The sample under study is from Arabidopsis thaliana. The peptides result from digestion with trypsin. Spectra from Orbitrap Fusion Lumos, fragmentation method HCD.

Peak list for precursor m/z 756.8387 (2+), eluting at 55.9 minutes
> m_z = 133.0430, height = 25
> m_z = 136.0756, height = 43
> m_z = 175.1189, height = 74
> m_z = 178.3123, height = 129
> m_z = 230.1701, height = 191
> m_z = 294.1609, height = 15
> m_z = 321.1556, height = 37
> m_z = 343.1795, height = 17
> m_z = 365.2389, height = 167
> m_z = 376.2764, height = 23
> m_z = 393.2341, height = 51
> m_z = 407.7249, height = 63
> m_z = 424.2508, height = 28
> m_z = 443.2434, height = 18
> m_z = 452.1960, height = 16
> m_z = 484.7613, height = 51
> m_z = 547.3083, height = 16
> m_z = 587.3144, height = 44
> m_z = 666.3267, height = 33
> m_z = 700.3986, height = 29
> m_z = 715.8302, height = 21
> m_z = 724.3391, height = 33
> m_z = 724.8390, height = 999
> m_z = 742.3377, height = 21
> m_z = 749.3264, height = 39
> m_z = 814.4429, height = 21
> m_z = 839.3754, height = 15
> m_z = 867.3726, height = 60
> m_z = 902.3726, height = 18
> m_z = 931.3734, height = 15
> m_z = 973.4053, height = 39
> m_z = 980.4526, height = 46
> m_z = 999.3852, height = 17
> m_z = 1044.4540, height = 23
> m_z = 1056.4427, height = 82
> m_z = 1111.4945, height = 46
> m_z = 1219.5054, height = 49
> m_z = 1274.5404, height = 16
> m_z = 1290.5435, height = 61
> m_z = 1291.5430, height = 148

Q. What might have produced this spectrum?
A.
1. (tmt)-YM(ox)AC(cam)C(cam)LMYR | 99%

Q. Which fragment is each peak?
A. 724.84: p-CH4SO++, 230.17: intact tag, 365.24: a1+, 1056.44: y8-CH4SO+, 175.12: y1+, 867.37: b5-CH4SO+, 393.23: b1+, 980.45: b6-CH4SO+, 1111.49: b7-CH4SO+, 136.08: Y immonium, 973.41: y7+, 321.16: y2-NH3+, 133.04: C(cam) immonium, 1044.45: b6+, 742.34: y5+, 902.37: y6+, 547.31: b3-CH4SO+, 452.20: y3-NH3+, 931.37: b5+

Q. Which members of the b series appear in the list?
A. b1, b5 and b6.

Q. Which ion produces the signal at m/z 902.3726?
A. mz=902.3726; ion=y6+; description=the last 6 residues (CCLMYR), charge 1+

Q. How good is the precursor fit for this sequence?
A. Theory gives m/z 756.8371; the error is then +2.1 ppm.